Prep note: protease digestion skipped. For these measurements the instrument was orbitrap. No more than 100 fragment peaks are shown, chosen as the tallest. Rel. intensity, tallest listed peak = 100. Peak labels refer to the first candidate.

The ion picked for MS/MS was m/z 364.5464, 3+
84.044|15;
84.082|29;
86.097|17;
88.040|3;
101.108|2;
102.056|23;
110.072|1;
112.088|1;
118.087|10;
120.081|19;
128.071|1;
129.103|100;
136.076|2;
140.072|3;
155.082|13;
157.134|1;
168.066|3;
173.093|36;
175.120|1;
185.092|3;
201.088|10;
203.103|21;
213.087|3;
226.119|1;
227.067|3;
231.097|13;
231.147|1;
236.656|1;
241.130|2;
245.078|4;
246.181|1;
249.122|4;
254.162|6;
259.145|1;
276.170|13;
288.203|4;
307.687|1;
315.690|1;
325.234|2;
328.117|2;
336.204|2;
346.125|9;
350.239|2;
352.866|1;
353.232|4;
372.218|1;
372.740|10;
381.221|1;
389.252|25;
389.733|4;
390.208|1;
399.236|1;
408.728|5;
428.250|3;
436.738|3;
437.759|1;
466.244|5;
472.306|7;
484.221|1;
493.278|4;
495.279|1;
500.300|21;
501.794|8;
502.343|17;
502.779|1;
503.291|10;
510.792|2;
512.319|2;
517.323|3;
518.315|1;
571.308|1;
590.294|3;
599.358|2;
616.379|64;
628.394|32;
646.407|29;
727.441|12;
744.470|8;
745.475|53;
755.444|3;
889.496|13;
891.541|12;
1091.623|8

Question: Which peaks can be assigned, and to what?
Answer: 288.203 = y2, 389.252 = y3, 502.343 = y4, 616.379 = y5, 744.470 = y6, 372.740 = y6^2, 891.541 = y7, 510.792 = y8^2, 201.088 = b2, 590.294 = b5, 372.218 = y3-NH3, 599.358 = y5-NH3, 727.441 = y6-NH3, 437.759 = y7-NH3^2, 501.794 = y8-H2O^2, 173.093 = a2, 1091.623 = prec, 84.044 = imm E-H2O, 84.082 = imm K-NH3, 86.097 = imm L/I, 101.108 = imm K, 102.056 = imm E, 112.088 = imm R-NH3, 120.081 = imm F

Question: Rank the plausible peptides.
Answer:
1) AEFKNITRI (confidence 0.99)

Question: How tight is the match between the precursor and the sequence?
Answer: By calculation the m/z is 364.5451, which means an error of +3.5 ppm.